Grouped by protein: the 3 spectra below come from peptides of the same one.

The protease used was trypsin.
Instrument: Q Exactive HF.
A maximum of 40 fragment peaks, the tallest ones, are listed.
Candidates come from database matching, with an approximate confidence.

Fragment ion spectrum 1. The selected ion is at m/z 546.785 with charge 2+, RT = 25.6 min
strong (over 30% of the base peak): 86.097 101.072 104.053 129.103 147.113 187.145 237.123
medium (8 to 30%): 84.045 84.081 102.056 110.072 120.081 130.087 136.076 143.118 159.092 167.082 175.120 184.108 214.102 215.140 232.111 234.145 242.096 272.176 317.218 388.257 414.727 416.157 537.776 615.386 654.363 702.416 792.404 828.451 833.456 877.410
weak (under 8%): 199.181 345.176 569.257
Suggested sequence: QMMSGAVAGLK
Match confidence: confident, 99%
Interpreted peaks:
imm(Q-NH3): 84.045
imm(K-NH3): 84.081
imm(L/I): 86.097
a1: 101.072
imm(M): 104.053
y1-H2O: 129.103
y1-NH3: 130.087
y1: 147.113
a2: 232.111
b2-H2O: 242.096
y3: 317.218
y4: 388.257
precursor-H2O(2+): 537.776
y7: 615.386
y8: 702.416
y9: 833.456

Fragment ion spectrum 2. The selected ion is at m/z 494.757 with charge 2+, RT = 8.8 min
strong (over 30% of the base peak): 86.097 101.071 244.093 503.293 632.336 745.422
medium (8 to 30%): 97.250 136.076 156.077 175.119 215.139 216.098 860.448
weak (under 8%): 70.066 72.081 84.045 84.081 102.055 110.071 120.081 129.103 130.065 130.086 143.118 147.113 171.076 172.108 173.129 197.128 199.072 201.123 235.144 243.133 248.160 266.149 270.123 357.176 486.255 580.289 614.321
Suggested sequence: (cam)-ADLESQLR
Match confidence: fairly confident, 85%
Interpreted peaks:
imm(E-H2O): 84.045
imm(L/I): 86.097
a1: 101.071
imm(E): 102.055
y1: 175.119
int(LE-CO): 215.139
a2: 216.098
int(LE): 243.133
b2: 244.093
b3: 357.176
y4: 503.293
y5-H2O: 614.321
y5: 632.336
y6: 745.422
y7: 860.448

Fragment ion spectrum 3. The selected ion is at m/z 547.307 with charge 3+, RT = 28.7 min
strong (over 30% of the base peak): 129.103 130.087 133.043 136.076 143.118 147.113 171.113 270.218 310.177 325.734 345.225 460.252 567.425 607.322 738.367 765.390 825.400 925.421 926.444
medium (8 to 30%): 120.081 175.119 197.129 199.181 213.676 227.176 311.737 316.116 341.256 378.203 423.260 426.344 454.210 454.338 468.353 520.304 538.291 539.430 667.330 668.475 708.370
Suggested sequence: VAK(me3)LLM(ox)TSAEDLYK
Match confidence: fairly confident, 90%
Interpreted peaks:
y1-H2O: 129.103
y1-NH3: 130.087
imm(Y): 136.076
a2: 143.118
y1: 147.113
b2: 171.113
int(LL-CO): 199.181
int(LL): 227.176
y2: 310.177
int(AED): 316.116
b3: 341.256
y3: 423.260
a4: 426.344
b4: 454.338
int(AK(me3)LL): 468.353
y4: 538.291
a5: 539.430
b5: 567.425
y5: 667.330
y6: 738.367
y7: 825.400
y8: 926.444

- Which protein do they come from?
  Myosin heavy chain isoform L (Mhc, A0A1B1NJ80, Locusta migratoria).